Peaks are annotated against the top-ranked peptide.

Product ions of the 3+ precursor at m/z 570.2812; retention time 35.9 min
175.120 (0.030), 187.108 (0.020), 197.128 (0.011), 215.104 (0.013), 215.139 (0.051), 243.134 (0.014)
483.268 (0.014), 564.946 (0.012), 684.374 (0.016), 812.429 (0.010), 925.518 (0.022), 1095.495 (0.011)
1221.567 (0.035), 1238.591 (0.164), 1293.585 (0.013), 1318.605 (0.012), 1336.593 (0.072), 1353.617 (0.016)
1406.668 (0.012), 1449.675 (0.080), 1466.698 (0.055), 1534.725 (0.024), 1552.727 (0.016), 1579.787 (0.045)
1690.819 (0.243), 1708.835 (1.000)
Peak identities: 175.120 = y1 | 1238.591 = y10 | 1353.617 = y11 | 1466.698 = y12 | 1579.787 = y13 | 243.134 = b2 | 1534.725 = b13 | 1221.567 = y10-NH3 | 1336.593 = y11-NH3 | 1449.675 = y12-NH3 | 215.139 = a2 | 1708.835 = precursor
Likeliest peptide: EIIDSSTRRMESER
Reliability: high, 90%
Mods: none; Theoretical neutral mass: 1707.8210 Da; Error: +0.5 ppm; Share of listed intensity explained: 79%; Bonds covered: 5 of 13; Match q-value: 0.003; Protein: Dual serine/threonine and tyrosine protein kinase (DSTYK, Q6XUX3); Protein positions: 287-300; Observed mass: 1707.822 Da

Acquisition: The sample derives from Homo sapiens. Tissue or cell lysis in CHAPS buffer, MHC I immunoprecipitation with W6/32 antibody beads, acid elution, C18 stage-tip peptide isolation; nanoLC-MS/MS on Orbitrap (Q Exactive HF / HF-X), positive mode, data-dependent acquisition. No digest: the peptides were measured without adding a protease.